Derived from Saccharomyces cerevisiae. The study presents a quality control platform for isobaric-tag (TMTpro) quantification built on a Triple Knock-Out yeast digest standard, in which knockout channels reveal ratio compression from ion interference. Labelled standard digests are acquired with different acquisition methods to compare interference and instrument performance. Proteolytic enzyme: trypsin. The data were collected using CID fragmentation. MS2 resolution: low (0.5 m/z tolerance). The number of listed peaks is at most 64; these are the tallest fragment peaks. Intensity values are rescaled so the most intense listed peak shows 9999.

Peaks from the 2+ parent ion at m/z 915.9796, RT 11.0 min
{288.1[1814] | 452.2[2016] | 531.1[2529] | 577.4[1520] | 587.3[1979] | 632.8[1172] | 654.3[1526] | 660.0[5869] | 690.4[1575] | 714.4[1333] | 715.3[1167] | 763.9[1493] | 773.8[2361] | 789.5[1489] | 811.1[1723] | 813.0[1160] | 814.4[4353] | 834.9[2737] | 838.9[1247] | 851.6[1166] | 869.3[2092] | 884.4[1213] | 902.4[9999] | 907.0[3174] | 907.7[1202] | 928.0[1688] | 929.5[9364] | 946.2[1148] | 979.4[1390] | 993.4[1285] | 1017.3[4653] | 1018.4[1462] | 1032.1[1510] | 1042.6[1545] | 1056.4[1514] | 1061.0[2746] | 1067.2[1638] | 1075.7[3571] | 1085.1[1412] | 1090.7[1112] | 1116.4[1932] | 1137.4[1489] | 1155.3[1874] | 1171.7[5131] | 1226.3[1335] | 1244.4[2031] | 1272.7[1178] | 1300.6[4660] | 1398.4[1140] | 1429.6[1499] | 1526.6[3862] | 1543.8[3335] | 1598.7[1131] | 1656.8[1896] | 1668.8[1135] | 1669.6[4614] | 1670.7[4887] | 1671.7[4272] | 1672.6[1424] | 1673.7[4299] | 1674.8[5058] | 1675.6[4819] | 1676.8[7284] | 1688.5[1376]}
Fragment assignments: y2 288.1, y4 531.1, y5 660.0, y6 789.5, y7 902.4, y8 1017.3, y9 1116.4, y10 1244.4, y12 1429.6, b3 587.3, b5 814.4, b6 929.5, b7 1042.6, b8 1171.7, b9 1300.6, b11 1543.8, b12 1656.8, y7-H2O 884.4, a9 1272.7, precursor-H2O(2+) 907.0, precursor-NH3(2+) 907.7, y8 13C 1018.4
Peptide call: (+304.21)-PGQQVDLEENEIR
Probability: 0.99
Other contenders: none close
Share of listed intensity explained: 44% | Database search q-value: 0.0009 | From protein: Serine/threonine-protein phosphatase PP1-2 (GLC7, P32598) | Taxon: Saccharomyces cerevisiae | Precursor neutral mass: 1829.945 Da | Order taken from the database: G2-Q3, N10-E11